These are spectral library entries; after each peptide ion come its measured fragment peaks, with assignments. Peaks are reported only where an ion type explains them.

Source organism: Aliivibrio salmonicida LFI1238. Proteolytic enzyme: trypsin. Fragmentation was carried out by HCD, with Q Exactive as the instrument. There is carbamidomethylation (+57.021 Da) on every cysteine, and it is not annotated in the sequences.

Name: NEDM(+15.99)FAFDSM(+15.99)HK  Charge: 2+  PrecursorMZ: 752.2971
110.072: 64 [imm(H)]
120.081: 45 [imm(F)]
129.102: 39 [y1-H2O]
130.086: 22 [y1-NH3]
147.113: 32 [y1]
216.098: 100 [a2]
219.113: 6 [internal-FA]
226.082: 39 [b2-H2O]
227.066: 24 [b2-NH3]
244.093: 88 [b2]
263.069: 42 [internal-DM(+15.99)]
266.161: 30 [y2-H2O]
284.172: 53 [y2]
341.109: 13 [b3-H2O]
342.093: 17 [b3-NH3]
359.120: 46 [b3]
367.208: 6 [y3-CH4SO]
410.139: 20 [internal-DM(+15.99)F]
454.241: 31 [y4-CH4SO]
500.225: 6 [y4-H2O]
506.156: 21 [b4]
518.239: 43 [y4]
569.268: 23 [y5-CH4SO]
573.242: 7 [y9²⁺]
633.267: 36 [y5]
660.262: 12 [b6-CH4SO]
716.334: 35 [y6-CH4SO]
762.329: 15 [y6-H2O]
780.335: 54 [y6]
787.372: 43 [y7-CH4SO]
851.372: 43 [y7]
934.443: 36 [y8-CH4SO]
998.438: 22 [y8]
1196.501: 10 [y10-CH4SO]
Certainty: 0.99

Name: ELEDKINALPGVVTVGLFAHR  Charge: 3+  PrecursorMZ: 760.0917
173.129: 11 [internal-VT-CO]
175.119: 24 [y1]
183.113: 4 [internal-VT-H2O]
200.140: 4 [internal-IN-CO]
201.123: 10 [internal-VT]
215.139: 21 [a2]
225.123: 9 [b2-H2O]
228.134: 4 [internal-IN]
243.134: 9 [b2]
244.128: 4 [internal-DK]
245.077: 4 [internal-ED]
254.150: 51 [internal-PGV]
258.145: 4 [internal-TVG]
282.181: 4 [internal-ALP]
295.152: 5 [y2-NH3]
299.171: 11 [internal-INA]
312.178: 9 [y2]
350.698: 5 [y6²⁺]
353.218: 18 [internal-PGVV]
358.161: 4 [internal-LED]
383.214: 13 [y3]
400.232: 6 [y7²⁺]
448.230: 6 [b8-H2O²⁺]
450.756: 5 [y8²⁺]
454.266: 6 [internal-PGVVT]
457.235: 5 [b8²⁺]
500.289: 5 [y9²⁺]
530.284: 23 [y4]
590.815: 4 [b11²⁺]
615.299: 4 [b5]
626.862: 18 [y12²⁺]
640.352: 5 [b12²⁺]
643.368: 15 [y5]
683.360: 5 [y6-NH3]
700.389: 100 [y6]
710.371: 9 [b6-H2O]
728.383: 8 [b6]
799.458: 40 [y7]
824.411: 4 [b7-H2O]
883.480: 4 [y8-NH3]
895.451: 10 [b8-H2O]
900.505: 82 [y8]
913.462: 23 [b8]
999.573: 46 [y9]
1008.537: 14 [b9-H2O]
1026.547: 33 [b9]
1098.643: 5 [y10]
1155.664: 15 [y11]
1180.622: 7 [b11]
1252.717: 48 [y12]
1279.690: 7 [b12]
Certainty: 0.99

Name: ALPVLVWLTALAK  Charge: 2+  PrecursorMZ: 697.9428
129.102: 38 [y1-H2O]
130.086: 21 [y1-NH3]
147.113: 37 [y1]
157.134: 79 [a2]
159.092: 30 [imm(W)]
185.128: 30 [b2]
200.139: 23 [y2-H2O]
201.123: 18 [y2-NH3]
218.150: 20 [y2]
282.181: 19 [b3]
286.176: 8 [internal-LTA]
310.212: 100 [internal-LPV]
331.233: 7 [y3]
381.249: 19 [b4]
402.270: 7 [y4]
409.280: 22 [internal-PVLV]
494.331: 8 [b5]
503.318: 23 [y5]
605.878: 8 [y11²⁺]
616.403: 16 [y6]
802.481: 76 [y7]
901.550: 36 [y8]
1014.634: 44 [y9]
1113.696: 8 [y10]
1210.754: 9 [y11]
Certainty: 0.99

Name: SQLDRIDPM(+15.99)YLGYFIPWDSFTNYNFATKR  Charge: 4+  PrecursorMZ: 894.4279
245.095: 22 [internal-PM(+15.99)]
256.144: 17 [internal-PW-CO]
261.160: 9 [internal-FI]
284.139: 17 [internal-PW]
311.139: 10 [internal-YF]
368.160: 41 [internal-GYF]
399.166: 30 [internal-PWD]
408.159: 11 [internal-PM(+15.99)Y]
463.243: 10 [b8²⁺]
475.298: 9 [y4]
481.245: 12 [internal-LGYF]
486.199: 8 [internal-PWDS]
536.758: 36 [b9²⁺]
618.290: 29 [b10²⁺]
674.834: 13 [b11²⁺]
703.341: 12 [b12²⁺]
736.410: 14 [y6]
810.408: 9 [b7-H2O]
825.390: 9 [y13²⁺]
828.421: 73 [b7]
865.407: 19 [y14-NH3²⁺]
873.915: 100 [y14²⁺]
899.475: 11 [y7]
900.472: 11 [y7 isotope]
930.458: 14 [y15²⁺]
1013.517: 14 [y8]
1072.510: 31 [b9]
1114.030: 12 [b18²⁺]
1235.574: 16 [b10]
1261.639: 13 [y10]
1348.664: 29 [b11]
1405.681: 10 [b12]
1463.689: 24 [y12]
1649.759: 10 [y13]
1746.821: 57 [y14]
Certainty: 0.90

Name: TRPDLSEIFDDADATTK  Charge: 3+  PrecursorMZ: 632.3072
147.113: 14 [y1]
159.076: 4 [internal-DA-CO]
173.129: 5 [internal-LS-CO]
183.113: 4 [internal-LS-H2O]
187.072: 4 [internal-DA]
199.071: 6 [internal-SE-H2O]
201.123: 17 [internal-LS]
213.087: 5 [internal-PD]
217.082: 4 [internal-SE]
229.118: 7 [internal-DL]
235.108: 5 [internal-FD-CO]
241.129: 7 [b2-NH3]
248.160: 10 [y2]
258.156: 7 [b2]
263.103: 8 [internal-FD]
302.098: 6 [internal-DDA]
326.674: 5 [b6-H2O²⁺]
349.208: 13 [y3]
378.130: 5 [internal-FDD]
391.196: 8 [b7-H2O²⁺]
417.125: 4 [internal-DDAD]
420.245: 15 [y4]
470.236: 18 [b4]
535.272: 8 [y5]
583.320: 13 [b5]
606.310: 14 [y6]
652.341: 14 [b6-H2O]
670.353: 9 [b6]
721.337: 20 [y7]
771.401: 15 [a7]
799.395: 100 [b7]
836.363: 38 [y8]
884.486: 8 [a8]
912.478: 24 [b8]
965.418: 4 [y9-H2O]
983.432: 33 [y9]
1096.515: 5 [y10]
Certainty: 0.99